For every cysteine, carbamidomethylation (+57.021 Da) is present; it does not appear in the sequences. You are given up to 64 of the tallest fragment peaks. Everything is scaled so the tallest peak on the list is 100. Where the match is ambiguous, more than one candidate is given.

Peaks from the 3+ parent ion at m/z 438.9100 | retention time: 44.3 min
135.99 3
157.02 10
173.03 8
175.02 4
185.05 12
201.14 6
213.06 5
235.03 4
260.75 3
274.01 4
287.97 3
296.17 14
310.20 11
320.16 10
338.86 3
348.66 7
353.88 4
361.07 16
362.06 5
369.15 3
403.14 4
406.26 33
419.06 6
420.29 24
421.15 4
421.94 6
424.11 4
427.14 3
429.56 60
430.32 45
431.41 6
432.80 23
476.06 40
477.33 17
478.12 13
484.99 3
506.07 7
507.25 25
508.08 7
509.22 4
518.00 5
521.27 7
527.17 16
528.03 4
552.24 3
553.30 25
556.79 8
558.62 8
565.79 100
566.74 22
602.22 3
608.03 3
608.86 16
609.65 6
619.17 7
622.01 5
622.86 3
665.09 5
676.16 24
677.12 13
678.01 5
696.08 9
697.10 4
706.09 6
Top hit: ALLHLAGYDSVR (0.99)
PTMs: none; Calculated monoisotopic mass: 1313.7092 Da; Mass error: -0.8 ppm; Bond coverage: 7 of 11; Neutral mass: 1313.708 Da; Termini: one end was not made by the enzyme
Fragment assignments: 135.99: immonium Y, 157.02: a2 or y1-H2O, 175.02: y1, 185.05: b2, 274.01: y2, 310.20: b6 2+, 320.16: y5 2+, 348.66: y6 2+, 361.07: y3, 362.06: y3 isotope, 420.29: b8 2+, 432.80: prec-H2O 3+, 476.06: y4, 565.79: y10 2+, 619.17: b6, 676.16: b7, 677.12: b7 isotope, 696.08: y6, 697.10: y6 isotope

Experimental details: Protease: trypsin. Ion dissociation was performed by CID. Low-resolution MS/MS; allow 0.5 m/z on fragment masses.